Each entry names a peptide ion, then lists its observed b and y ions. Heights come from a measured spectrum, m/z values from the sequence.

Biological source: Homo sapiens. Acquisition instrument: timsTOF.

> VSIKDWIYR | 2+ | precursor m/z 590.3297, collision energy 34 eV
m/z 338.1823, intensità 42 (y2)
m/z 428.2867, intensità 62 (b4)
m/z 451.2664, intensità 49 (y3)
m/z 637.3456, intensità 9 (y4)
m/z 752.3726, intensità 100 (y5)
m/z 880.4676, intensità 43 (y6)
m/z 993.5516, intensità 26 (y7)
m/z 1080.5836, intensità 38 (y8)

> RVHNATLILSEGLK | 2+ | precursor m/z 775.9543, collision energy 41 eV
m/z 317.2183, intensità 77 (y3)
m/z 446.2609, intensità 71 (y4)
m/z 507.2786, intensità 50 (b4)
m/z 533.2930, intensità 32 (y5)
m/z 646.3770, intensità 55 (y6)
m/z 679.3634, intensità 100 (b6)
m/z 759.4611, intensità 51 (y7)
m/z 792.4475, intensità 57 (b7)
m/z 872.5452, intensità 35 (y8)
m/z 905.5316, intensità 50 (b8)
m/z 1018.6156, intensità 35 (b9)
m/z 1158.6729, intensità 10 (y11)
m/z 1291.7117, intensità 43 (b12)
m/z 1394.8002, intensità 57 (y13)

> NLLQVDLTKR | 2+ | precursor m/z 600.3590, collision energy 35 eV
m/z 228.1343, intensità 48 (b2)
m/z 341.2183, intensità 100 (b3)
m/z 517.3456, intensità 50 (y4)
m/z 632.3726, intensità 93 (y5)
m/z 731.4410, intensità 79 (y6)
m/z 859.4996, intensità 86 (y7)
m/z 972.5837, intensità 51 (y8)

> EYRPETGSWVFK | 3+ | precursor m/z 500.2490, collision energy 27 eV
m/z 294.1812, intensità 47 (y2)
m/z 393.2496, intensità 46 (y3)
m/z 579.3289, intensità 52 (y4)
m/z 603.8170, intensità 84 (y10²⁺)
m/z 666.3610, intensità 100 (y5)
m/z 675.3097, intensità 60 (b5)
m/z 685.3486, intensità 9 (y11²⁺)
m/z 723.3824, intensità 39 (y6)
m/z 824.4301, intensità 72 (y7)
m/z 1106.4901, intensità 53 (b9)
m/z 1205.5586, intensità 10 (b10)

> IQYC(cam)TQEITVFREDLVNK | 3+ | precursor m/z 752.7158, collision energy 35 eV
m/z 242.1499, intensità 45 (b2)
m/z 261.1557, intensità 37 (y2)
m/z 405.2133, intensità 37 (b3)
m/z 473.3082, intensità 29 (y4)
m/z 560.3115, intensità 52 (y9²⁺)
m/z 666.2916, intensità 66 (b5)
m/z 667.3774, intensità 29 (y11²⁺)
m/z 717.3777, intensità 25 (y6)
m/z 731.8986, intensità 59 (y12²⁺)
m/z 795.9279, intensità 43 (y13²⁺)
m/z 846.4518, intensità 100 (y14²⁺)
m/z 873.4789, intensità 20 (y7)
m/z 892.4196, intensità 33 (b14²⁺)
m/z 926.4671, intensità 53 (y15²⁺)
m/z 948.9617, intensità 14 (b15²⁺)
m/z 1007.9988, intensità 49 (y16²⁺)
m/z 1020.5472, intensità 27 (y8)
m/z 1072.0281, intensità 47 (y17²⁺)
m/z 1220.6633, intensità 20 (y10)

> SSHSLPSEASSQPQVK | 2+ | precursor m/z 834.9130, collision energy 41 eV
m/z 312.1302, intensità 34 (b3)
m/z 399.1623, intensità 28 (b4)
m/z 471.2926, intensità 51 (y4)
m/z 512.2463, intensità 100 (b5)
m/z 609.2991, intensità 36 (b6)
m/z 773.4152, intensità 36 (y7)
m/z 896.4108, intensità 14 (b9)
m/z 1060.5270, intensità 6 (y10)
m/z 1070.4749, intensità 66 (b11)
m/z 1157.5797, intensità 50 (y11)
m/z 1198.5334, intensità 35 (b12)
m/z 1270.6637, intensità 20 (y12)

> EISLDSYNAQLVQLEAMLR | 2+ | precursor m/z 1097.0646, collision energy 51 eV
m/z 243.1339, intensità 72 (b2)
m/z 288.2030, intensità 85 (y2)
m/z 419.2435, intensità 96 (y3)
m/z 490.2806, intensità 30 (y4)
m/z 619.3232, intensità 100 (y5)
m/z 645.3090, intensità 36 (b6)
m/z 732.4073, intensità 25 (y6)
m/z 860.4658, intensità 98 (y7)
m/z 922.4152, intensità 15 (b8)
m/z 959.5342, intensità 63 (y8)
m/z 1271.7140, intensità 49 (y11)

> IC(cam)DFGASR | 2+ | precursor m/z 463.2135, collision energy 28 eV
m/z 262.1510, intensità 29 (y2)
m/z 333.1881, intensità 51 (y3)
m/z 389.1489, intensità 48 (b3)
m/z 390.2096, intensità 77 (y4)
m/z 537.2780, intensità 100 (y5)
m/z 652.3049, intensità 57 (y6)
m/z 812.3356, intensità 37 (y7)

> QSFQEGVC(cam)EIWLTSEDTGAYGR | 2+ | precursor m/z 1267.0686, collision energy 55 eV
m/z 363.1663, intensità 8 (b3)
m/z 395.2037, intensità 49 (y3)
m/z 466.2408, intensità 87 (y4)
m/z 491.2249, intensità 68 (b4)
m/z 523.2623, intensità 61 (y5)
m/z 620.2675, intensità 53 (b5)
m/z 624.3100, intensità 69 (y6)
m/z 677.2889, intensità 61 (b6)
m/z 739.3370, intensità 61 (y7)
m/z 776.3574, intensità 55 (b7)
m/z 868.3795, intensità 58 (y8)
m/z 936.3880, intensità 30 (b8)
m/z 955.4116, intensità 45 (y9)
m/z 1056.4592, intensità 50 (y10)
m/z 1065.4305, intensità 53 (b9)
m/z 1169.5433, intensità 73 (y11)
m/z 1178.5146, intensità 72 (b10)
m/z 1355.6227, intensità 72 (y12)
m/z 1364.5940, intensità 100 (b11)

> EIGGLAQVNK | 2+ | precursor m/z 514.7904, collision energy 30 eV
m/z 261.1557, intensità 65 (y2)
m/z 357.1768, intensità 57 (b4)
m/z 360.2242, intensità 49 (y3)
m/z 488.2827, intensità 52 (y4)
m/z 559.3198, intensità 100 (y5)
m/z 669.3566, intensità 83 (b7)
m/z 672.4039, intensità 74 (y6)
m/z 729.4254, intensità 46 (y7)
m/z 786.4468, intensità 71 (y8)

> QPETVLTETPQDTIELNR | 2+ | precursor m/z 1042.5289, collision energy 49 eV
m/z 456.2089, intensità 84 (b4)
m/z 531.2885, intensità 42 (y4)
m/z 555.2773, intensità 51 (b5)
m/z 644.3726, intensità 47 (y5)
m/z 668.3614, intensità 63 (b6)
m/z 745.4203, intensità 48 (y6)
m/z 898.4517, intensità 100 (b8)
m/z 999.4993, intensità 83 (b9)
m/z 1085.5586, intensità 56 (y9)
m/z 1186.6062, intensità 64 (y10)
m/z 1315.6488, intensità 52 (y11)
m/z 1416.6965, intensità 92 (y12)
m/z 1529.7806, intensità 60 (y13)
m/z 1682.8119, intensità 56 (b15)